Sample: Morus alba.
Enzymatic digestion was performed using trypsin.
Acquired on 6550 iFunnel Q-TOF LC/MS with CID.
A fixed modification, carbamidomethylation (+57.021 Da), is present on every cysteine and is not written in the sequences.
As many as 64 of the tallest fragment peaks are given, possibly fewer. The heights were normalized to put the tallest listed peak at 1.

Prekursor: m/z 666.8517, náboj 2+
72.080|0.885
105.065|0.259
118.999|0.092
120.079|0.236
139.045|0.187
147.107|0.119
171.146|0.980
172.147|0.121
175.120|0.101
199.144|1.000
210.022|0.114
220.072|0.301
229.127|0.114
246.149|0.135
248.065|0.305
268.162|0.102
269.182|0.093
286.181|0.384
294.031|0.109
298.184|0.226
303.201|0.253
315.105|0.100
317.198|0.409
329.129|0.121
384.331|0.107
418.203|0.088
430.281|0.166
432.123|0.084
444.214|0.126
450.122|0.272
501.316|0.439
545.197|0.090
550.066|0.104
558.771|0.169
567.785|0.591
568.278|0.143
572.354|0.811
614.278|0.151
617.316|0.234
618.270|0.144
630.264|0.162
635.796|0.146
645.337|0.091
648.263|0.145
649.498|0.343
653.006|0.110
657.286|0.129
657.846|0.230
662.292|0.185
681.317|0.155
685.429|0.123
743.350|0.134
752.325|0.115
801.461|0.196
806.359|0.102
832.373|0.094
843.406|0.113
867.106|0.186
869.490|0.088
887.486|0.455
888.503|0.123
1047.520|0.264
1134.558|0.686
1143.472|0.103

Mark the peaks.
175.12 y1 +R | 317.20 y3 +AA | 430.28 y4 +I | 501.32 y5 +A | 572.35 y6 +A | 685.43 y7 +I | 887.49 y9 +SD | 1047.52 y10 +C | 1134.56 y11 +S | 567.79 y11++ | 617.32 y12++ +V | 199.14 b2 +VV | 286.18 b3 +S | 648.26 b6 +CSD | 832.37 b8 +IA | 229.13 y2-NH3 | 869.49 y9-H2O | 558.77 y11-H2O++ | 268.16 b3-H2O | 630.26 b6-H2O | 743.35 b7-H2O | 171.15 a2 | 657.85 prec-H2O++ | 72.08 V immonium | 172.15 a2 iso1

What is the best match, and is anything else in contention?
VVSCSDIAAIAAR
Confidence: 0.99

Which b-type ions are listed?
b2, b3, b6 and b8.

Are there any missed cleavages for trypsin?
No, none.